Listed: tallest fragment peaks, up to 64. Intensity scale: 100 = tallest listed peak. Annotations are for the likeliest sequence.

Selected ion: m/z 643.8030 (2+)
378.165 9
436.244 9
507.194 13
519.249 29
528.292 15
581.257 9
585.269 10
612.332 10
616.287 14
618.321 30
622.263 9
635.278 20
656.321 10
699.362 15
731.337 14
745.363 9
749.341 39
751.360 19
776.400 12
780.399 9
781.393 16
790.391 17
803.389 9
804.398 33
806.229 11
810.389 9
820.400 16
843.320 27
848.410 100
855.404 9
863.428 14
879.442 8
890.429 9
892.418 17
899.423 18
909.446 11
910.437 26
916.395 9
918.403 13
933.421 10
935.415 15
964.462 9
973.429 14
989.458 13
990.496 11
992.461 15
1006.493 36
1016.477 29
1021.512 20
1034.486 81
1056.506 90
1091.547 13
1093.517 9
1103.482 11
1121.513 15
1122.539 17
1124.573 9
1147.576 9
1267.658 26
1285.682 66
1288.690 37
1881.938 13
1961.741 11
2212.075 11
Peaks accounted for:
- y6, 780.399
- y7 +E, 909.446
- y8 +F, 1056.506
- b3 +TEF, 378.165
- b6 +EKN, 749.341
- b7 +V, 848.410
- b8 +W, 1034.486
- b9 +S, 1121.513
- y7-NH3, 892.418
- b6-H2O, 731.337
- b8-H2O, 1016.477
- a8, 1006.493
- a9, 1093.517
- int FEKN, 519.249
- int KNVW, 528.292
Sequences that fit:
#1 TEFEKNVWSF [near certain, 99%]
Formula: C61H83N13O18; Monoisotopic mass: 1285.5979 Da; Mass error: -5.0 ppm; Matched intensity: 40%; Source protein: Protein transport protein Sec31A (SEC31A, O94979); Position in protein: 467-476; Measured neutral mass: 1285.591 Da

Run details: The sample analysed here came from Homo sapiens. No protease step here; the peptides were measured undigested. Measurements were performed with Bruker Daltonics timsTOF series as the instrument.